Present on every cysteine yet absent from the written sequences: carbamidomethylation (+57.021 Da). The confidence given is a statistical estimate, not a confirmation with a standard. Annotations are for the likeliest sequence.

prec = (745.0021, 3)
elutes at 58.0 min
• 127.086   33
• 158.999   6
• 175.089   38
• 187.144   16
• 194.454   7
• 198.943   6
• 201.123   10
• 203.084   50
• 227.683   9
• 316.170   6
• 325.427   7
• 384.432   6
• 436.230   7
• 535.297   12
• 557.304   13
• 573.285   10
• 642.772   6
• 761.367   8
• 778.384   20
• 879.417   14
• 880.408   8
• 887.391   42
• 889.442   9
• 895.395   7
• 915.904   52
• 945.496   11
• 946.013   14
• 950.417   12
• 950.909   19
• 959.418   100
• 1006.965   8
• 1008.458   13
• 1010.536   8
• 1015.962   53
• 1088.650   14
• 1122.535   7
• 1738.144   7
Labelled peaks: y_3 +NFR (436.230) | y_4 +V (535.297) | y_6 +NE (778.384) | y_15++ (887.391) | y_16++ +G (915.904) | y_17++ +S (959.418) | y_18++ +L (1015.962) | b_2 +AM (203.084) | b_3 +L (316.170) | y_17-H2O++ (950.417) | y_17-NH3++ (950.909) | y_18-H2O++ (1006.965) | a_2 (175.089) | int. LS (201.123)
Candidates: {"AMLSGPGQFAENETNEVNFR plus a sodium ion in place of a proton (+21.982 Da), site not determined": "high"}
From protein: Elongin-C (ELOC, Q15369); Position in protein: 44-63; Organism: Homo sapiens

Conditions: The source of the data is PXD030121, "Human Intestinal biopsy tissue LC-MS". The sample derives from Homo sapiens. Experimental condition: material: colon biopsy tissue; clinical group: severe ulcerative colitis; treatment: none (no infliximab history). Digestion enzyme: trypsin. The measurements used Orbitrap Exploris 480 as the mass spectrometer and HCD for fragmentation.